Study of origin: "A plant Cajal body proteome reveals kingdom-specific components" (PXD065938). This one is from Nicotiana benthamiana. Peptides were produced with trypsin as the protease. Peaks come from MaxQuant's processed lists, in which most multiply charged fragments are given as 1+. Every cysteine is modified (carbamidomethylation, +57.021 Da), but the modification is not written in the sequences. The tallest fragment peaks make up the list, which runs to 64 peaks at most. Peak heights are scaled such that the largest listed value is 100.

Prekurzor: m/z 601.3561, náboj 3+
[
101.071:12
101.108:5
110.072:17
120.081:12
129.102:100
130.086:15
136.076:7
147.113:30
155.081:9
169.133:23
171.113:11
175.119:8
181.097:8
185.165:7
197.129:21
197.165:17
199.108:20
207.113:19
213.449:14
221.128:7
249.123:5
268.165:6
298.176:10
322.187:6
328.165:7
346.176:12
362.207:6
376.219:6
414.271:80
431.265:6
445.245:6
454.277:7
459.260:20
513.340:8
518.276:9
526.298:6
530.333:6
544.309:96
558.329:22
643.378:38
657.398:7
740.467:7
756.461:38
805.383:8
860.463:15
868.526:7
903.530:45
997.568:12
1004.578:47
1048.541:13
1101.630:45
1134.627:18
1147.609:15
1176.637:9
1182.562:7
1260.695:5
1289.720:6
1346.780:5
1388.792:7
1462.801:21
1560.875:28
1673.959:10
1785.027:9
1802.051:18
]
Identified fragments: 101.071 [imm. Q], 101.108 [a1+], 110.072 [imm. H], 129.102 [y1-H2O+], 130.086 [y1-NH3+], 147.113 [y1+], 268.165 [internal PGI], 414.271 [y4+], 459.260 [b8-NH3++], 513.340 [y5+], 740.467 [y7+], 868.526 [y8+], 997.568 [y9+], 1134.627 [y10+], 1176.637 [b10+], 1289.720 [b11+], 1346.780 [y12+], 1388.792 [b12+], 1560.875 [y14+], 1673.959 [y15+], 1802.051 [precursor+]
Rank 1: KIVDVLHEQNIVPGIK (0.99)
Elemental formula: C82H140N22O23
Precursor mass error: +0.2 ppm
Explained intensity: 37%
Bonds covered: 11 of 15
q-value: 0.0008
Precursor neutral mass: 1801.046 Da
Order not fixed by the main ion series: V3-D4, V5-L6, P13-I15